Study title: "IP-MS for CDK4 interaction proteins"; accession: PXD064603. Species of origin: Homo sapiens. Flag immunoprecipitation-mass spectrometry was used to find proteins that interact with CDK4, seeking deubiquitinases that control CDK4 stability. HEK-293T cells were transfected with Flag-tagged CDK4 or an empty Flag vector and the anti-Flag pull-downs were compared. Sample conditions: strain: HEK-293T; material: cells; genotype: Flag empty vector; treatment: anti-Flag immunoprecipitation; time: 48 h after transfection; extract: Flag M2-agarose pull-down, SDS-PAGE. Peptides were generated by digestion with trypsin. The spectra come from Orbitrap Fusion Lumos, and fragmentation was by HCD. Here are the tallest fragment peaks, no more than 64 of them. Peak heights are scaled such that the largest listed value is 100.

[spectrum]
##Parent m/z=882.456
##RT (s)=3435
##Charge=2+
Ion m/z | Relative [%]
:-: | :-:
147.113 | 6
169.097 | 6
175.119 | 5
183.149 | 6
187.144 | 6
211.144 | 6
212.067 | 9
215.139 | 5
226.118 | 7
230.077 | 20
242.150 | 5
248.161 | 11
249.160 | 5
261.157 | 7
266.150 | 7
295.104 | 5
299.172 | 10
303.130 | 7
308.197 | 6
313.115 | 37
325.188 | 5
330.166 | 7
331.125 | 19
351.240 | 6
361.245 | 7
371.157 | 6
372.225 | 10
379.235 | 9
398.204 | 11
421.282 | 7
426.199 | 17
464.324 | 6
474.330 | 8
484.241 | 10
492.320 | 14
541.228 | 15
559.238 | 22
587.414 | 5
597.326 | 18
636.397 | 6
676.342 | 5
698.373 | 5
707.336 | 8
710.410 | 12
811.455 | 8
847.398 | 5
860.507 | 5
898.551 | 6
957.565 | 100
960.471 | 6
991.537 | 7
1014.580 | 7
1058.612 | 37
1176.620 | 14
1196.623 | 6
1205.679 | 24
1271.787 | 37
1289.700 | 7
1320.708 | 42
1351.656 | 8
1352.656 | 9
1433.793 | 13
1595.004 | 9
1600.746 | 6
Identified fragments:
- 147.11: y1 +K
- 248.16: y2 +T
- 361.25: y3 +I
- 474.33: y4 +L
- 587.41: y5 +L
- 860.51: y8 +GSE
- 957.57: y9 +P
- 1058.61: y10 +T
- 1205.68: y11 +F
- 1320.71: y12 +D
- 1433.79: y13 +I
- 230.08: b2 +D[+57.0215]G
- 331.13: b3 +T
- 559.24: b5 +ID
- 212.07: b2-H2O
- 313.12: b3-H2O
- 426.20: b4-H2O
- 541.23: b5-H2O
- 303.13: a3
- 187.14: int TI-CO
- 215.14: int TI
- 330.17: int TID
- 371.16: int PGSE
- 484.24: int PGSEL
- 597.33: int PGSELL
Peptide call: D[+57.0215]GTIDFTPGSELLITK
ID confidence: 40%
Other possibilities: [+57.0215]-DGTIDFTPGSELLITK (confidence 35%)
Positional isomers that this scan does not fully resolve.